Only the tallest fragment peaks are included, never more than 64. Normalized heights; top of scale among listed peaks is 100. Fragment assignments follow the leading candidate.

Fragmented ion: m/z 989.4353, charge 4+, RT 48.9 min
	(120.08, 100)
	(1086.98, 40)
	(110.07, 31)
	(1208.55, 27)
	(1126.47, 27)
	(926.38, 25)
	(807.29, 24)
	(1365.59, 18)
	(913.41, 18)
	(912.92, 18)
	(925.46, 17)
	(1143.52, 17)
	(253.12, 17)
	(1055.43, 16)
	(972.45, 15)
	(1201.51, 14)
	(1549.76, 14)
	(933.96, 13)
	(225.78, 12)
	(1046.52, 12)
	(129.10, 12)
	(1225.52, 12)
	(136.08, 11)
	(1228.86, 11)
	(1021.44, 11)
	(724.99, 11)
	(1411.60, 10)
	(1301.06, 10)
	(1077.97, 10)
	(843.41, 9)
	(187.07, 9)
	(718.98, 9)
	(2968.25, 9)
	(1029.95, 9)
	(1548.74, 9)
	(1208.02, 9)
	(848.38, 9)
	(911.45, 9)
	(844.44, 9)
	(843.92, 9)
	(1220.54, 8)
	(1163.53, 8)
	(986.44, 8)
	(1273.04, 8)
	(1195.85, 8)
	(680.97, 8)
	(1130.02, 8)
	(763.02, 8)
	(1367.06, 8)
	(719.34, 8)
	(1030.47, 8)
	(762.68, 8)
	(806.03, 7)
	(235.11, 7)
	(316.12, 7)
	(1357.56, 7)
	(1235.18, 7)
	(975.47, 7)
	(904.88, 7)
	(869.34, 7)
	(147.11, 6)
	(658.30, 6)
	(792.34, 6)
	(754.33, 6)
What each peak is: {"253.12": "y2 +FS", "754.33": "y6", "926.38": "y8 +GD", "1055.43": "y9 +E", "1126.47": "y10 +A", "1225.52": "y11 +V", "1411.60": "y13 +GE", "807.29": "b6", "848.38": "b13 2+", "912.92": "b14 2+ +E", "986.44": "b15 2+ +F", "1029.95": "b16 2+ +S", "1086.98": "b17 2+ +N", "724.99": "b17 3+", "1143.52": "b18 2+ +I", "762.68": "b18 3+", "1301.06": "b21 2+ +EEG", "1365.59": "b22 2+ +E", "1021.44": "b16-NH3 2+", "1077.97": "b17-H2O 2+", "235.11": "a2", "187.07": "internal EG", "316.12": "internal EEG", "110.07": "imm(H)", "120.08": "imm(F)", "136.08": "imm(Y)"}
Ranked matches:
- DFYHEDHRPTHFLEFSNIEEGEVAEGDREDTFS	probable
Formula: C173H240N46O62; Error: +2.0 ppm; Matched intensity: 56%; Measured neutral mass: 3953.712 Da; Residues whose order the peaks leave open: D1-D6, H7-L13, G26-D27, R28-T31, F32-S33

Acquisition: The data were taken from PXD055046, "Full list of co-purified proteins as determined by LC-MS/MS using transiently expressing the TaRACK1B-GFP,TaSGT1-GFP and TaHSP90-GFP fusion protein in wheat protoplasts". Sample from Triticum aestivum. Experimental condition: material: protoplasts; genotype: transient expression of TaSGT1-GFP; treatment: bait TaSGT1-GFP; time: 16 h after transfection; extract: immunoprecipitation eluate. The digest was prepared with trypsin. Fragmentation by HCD.